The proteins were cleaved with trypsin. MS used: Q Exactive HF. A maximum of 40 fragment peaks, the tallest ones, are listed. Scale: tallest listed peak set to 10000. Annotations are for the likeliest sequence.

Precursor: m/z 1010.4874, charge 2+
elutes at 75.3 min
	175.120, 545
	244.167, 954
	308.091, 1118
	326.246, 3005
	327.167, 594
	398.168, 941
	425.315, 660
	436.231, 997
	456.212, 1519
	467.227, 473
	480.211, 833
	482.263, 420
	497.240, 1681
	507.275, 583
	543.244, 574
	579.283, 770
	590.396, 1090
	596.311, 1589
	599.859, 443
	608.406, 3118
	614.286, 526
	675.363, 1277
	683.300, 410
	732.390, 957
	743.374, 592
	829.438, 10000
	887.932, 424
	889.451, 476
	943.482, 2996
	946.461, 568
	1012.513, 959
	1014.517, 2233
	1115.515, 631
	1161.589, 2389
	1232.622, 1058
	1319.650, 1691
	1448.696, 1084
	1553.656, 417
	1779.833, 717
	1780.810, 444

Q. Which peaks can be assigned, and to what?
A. 175.12 [y1 +R], 436.23 [y4 +GGF], 507.28 [y5 +A], 675.36 [y7 +PA], 732.39 [y8 +G], 829.44 [y9 +P], 943.48 [y10 +N], 1014.52 [y11 +A], 1161.59 [y12 +F], 1232.62 [y13 +A], 1319.65 [y14 +S], 1448.70 [y15 +E], 887.93 [y19^2], 683.30 [b8-H2O], 327.17 [int APTG], 456.21 [int PTGAE], 543.24 [int PTGAES]

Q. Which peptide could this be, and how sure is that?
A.
1. SSAPTGAESAFANPGPAAGGFR (high, 99%)

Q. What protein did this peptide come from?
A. Cuticular protein, putative (IscW_ISCW008453, B7PRE3, Ixodes scapularis), residues 92 to 113.

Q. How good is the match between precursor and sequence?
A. From the calculated m/z, 1010.4796, an error of +7.7 ppm follows.